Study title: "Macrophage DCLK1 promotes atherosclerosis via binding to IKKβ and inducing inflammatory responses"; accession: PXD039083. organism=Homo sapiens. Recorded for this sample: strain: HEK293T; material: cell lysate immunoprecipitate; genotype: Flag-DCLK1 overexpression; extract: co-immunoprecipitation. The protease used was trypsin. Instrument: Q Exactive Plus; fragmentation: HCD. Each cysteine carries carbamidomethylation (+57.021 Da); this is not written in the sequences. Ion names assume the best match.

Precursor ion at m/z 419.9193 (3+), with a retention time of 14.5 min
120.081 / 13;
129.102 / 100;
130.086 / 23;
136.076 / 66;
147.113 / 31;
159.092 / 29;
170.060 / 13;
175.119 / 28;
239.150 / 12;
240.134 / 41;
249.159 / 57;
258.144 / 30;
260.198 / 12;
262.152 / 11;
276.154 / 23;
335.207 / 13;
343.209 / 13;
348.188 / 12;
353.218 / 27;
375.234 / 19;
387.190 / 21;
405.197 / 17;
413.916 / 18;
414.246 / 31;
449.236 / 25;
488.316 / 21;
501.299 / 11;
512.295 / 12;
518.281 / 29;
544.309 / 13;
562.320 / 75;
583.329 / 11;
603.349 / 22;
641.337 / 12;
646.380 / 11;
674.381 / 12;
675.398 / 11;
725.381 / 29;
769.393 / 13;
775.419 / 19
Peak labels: y1 +K at 147.113, y2 +E at 276.154, y3 +E at 405.197, y4 +I at 518.281, y5 +K at 646.380, y6 +E at 775.419, y8^2 +LL at 501.299, y1-H2O at 129.102, y1-NH3 at 130.086, y2-H2O at 258.144, y3-H2O at 387.190, b2-H2O at 239.150, b2-NH3 at 240.134, b2-H2O^2 at 120.081, b3-NH3 at 353.218, parent-H2O^3 at 413.916, parent-NH3^3 at 414.246
Suggested sequence: QKLLEKIEEK, secure
Chemical formula: C56H100N14O18
Calculated monoisotopic mass: 1256.7340 Da